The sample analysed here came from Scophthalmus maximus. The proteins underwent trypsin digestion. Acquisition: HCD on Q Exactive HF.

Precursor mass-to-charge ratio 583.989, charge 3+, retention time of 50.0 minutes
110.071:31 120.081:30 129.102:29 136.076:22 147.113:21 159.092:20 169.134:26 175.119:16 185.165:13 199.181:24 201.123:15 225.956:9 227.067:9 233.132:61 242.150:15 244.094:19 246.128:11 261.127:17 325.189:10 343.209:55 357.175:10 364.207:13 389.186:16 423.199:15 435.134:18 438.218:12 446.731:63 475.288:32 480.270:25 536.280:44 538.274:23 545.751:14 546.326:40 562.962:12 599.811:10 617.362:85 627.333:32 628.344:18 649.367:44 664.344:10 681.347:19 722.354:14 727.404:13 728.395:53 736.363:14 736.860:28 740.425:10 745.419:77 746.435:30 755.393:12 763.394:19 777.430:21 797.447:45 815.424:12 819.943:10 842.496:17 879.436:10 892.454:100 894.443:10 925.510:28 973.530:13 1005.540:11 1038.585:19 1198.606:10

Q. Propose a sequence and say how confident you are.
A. IGHDLIQDIQAAGGTLK
Probability correct: 99%

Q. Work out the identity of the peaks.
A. 892.45 = b8; 617.36 = y7; 745.42 = y8; 446.73 = b8(2+); 728.40 = y8-NH3; 536.28 = b5; 649.37 = b6; 546.33 = y6; 475.29 = y5; 110.07 = imm H; 129.10 = y1-H2O; 777.43 = b7; 147.11 = y1; 244.09 = int QD; 242.15 = int IQ; 423.20 = b4; 201.12 = y4-NH3(2+); 727.40 = y8-H2O; 364.21 = y8-H2O(2+); 973.53 = y10; 438.22 = b8-NH3(2+); 1005.54 = b9; 325.19 = b6(2+); 357.18 = int IQD

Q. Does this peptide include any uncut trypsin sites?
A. Missed cleavages: none.

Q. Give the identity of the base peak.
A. Ion: b8. m/z: 892.454. Corresponds to the first 8 residues (IGHDLIQD), charge 1+.

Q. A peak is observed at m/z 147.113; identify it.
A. That's y1 at m/z 147.113, in other words the last residue (K), charge 1+.

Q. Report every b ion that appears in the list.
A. b4, b5, b6, b7, b8 and b9.